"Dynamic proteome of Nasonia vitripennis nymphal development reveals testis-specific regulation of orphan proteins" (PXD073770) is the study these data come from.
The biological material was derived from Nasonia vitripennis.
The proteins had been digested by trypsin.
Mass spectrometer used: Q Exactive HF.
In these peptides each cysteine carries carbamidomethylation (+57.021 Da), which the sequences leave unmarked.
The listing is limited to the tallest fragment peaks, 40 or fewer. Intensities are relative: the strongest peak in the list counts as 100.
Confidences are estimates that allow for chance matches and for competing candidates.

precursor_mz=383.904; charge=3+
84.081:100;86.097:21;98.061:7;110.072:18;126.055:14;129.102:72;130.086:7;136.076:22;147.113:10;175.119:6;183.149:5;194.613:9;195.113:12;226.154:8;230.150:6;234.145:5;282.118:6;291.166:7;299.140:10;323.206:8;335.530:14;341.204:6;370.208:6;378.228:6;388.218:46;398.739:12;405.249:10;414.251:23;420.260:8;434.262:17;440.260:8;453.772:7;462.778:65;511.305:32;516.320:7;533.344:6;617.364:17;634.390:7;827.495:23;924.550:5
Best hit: KPPPITKPGSK 99%
Modified residues: none; Elemental formula: C53H92N14O14; Intensity explained: 78%; Bonds covered: 10 of 10; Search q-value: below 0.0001; Taxon: Nasonia vitripennis
Ion assignments: imm. K-NH3 at 84.081, imm. L/I at 86.097, y1-H2O at 129.102, y1-NH3 at 130.086, y1 at 147.113, y4²⁺ at 194.613, internal PP at 195.113, b2 at 226.154, internal TK at 230.150, y2 at 234.145, y3 at 291.166, b3 at 323.206, y10³⁺ at 341.204, y4-H2O at 370.208, prec-NH3³⁺ at 378.228, y4 at 388.218, y8-H2O²⁺ at 405.249, y8²⁺ at 414.251, b4 at 420.260, y9-H2O²⁺ at 453.772, y9²⁺ at 462.778, y10²⁺ at 511.305, b5 at 533.344, y6 at 617.364, b6 at 634.390, y8 at 827.495, y9 at 924.550